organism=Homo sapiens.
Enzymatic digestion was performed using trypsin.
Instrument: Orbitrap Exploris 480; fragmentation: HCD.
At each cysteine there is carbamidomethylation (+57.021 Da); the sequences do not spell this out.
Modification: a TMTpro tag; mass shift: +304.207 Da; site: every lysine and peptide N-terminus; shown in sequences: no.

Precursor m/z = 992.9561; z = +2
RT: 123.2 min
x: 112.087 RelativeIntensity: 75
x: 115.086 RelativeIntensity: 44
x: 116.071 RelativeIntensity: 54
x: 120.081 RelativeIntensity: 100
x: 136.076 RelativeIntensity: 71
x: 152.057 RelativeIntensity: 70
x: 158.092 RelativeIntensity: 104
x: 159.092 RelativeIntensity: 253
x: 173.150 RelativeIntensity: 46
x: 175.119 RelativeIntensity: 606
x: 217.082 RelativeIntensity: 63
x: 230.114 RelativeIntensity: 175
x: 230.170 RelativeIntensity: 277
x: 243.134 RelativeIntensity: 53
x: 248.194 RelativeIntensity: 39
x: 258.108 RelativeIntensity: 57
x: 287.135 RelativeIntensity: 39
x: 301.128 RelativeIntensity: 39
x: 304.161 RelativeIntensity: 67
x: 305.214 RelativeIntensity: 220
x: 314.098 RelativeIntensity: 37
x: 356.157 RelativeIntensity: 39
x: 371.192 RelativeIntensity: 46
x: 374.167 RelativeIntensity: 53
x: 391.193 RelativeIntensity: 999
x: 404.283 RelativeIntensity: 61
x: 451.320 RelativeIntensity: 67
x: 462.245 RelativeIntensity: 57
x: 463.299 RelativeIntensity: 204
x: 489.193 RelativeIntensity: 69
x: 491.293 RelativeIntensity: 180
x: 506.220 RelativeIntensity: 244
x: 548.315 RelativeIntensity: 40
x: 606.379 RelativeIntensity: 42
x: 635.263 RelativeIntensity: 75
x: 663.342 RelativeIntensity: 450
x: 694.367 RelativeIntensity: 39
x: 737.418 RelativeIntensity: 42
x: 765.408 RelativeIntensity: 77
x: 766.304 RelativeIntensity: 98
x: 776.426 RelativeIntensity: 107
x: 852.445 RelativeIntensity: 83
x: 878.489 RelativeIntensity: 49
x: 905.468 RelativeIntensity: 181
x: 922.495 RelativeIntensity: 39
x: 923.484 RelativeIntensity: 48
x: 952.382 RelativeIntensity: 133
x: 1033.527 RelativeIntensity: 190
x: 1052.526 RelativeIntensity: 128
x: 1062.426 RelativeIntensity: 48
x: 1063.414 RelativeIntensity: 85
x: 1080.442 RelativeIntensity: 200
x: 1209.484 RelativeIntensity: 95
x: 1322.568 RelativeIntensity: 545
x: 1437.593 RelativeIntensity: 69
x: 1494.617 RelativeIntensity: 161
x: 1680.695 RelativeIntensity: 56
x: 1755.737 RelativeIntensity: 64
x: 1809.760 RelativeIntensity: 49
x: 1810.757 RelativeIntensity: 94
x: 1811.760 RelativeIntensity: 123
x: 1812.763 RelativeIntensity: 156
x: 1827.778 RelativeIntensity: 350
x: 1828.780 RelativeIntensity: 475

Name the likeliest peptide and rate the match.
  WGDIEQWMEDSER | secure

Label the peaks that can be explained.
y1	175.119
y2	304.161
y3	391.193
y4	506.220
y5	635.263
y6	766.304
y7	952.382
y8	1080.442
y9	1209.484
y10	1322.568
y11	1437.593
y12	1494.617
b1	491.293
b2	548.315
b3	663.342
b4	776.426
b5	905.468
b6	1033.527
y1-17	158.092
y2-17	287.135
y3-17	374.167
y4-17	489.193
y8-18	1062.426
y8-17	1063.414
a1	463.299
int(SE)	217.082
int(EQ-28)	230.114
int(IE)	243.134
int(EQ)	258.108
int(IEQ)	371.192
Imm-R-17	112.087
Imm-W	159.092
intact tag	305.214

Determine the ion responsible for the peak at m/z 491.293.
Ion b1 is the peak at m/z 491.293: the first residue (W), charge 1+.

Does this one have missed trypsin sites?
Zero.

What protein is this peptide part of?
Isoform 4 of Leucine-rich repeat flightless-interacting protein 1 (LRRFIP1, Q32MZ4-4), residues 76 to 88.

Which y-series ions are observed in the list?
y1, y2, y3, y4, y5, y6, y7, y8, y9, y10, y11 and y12.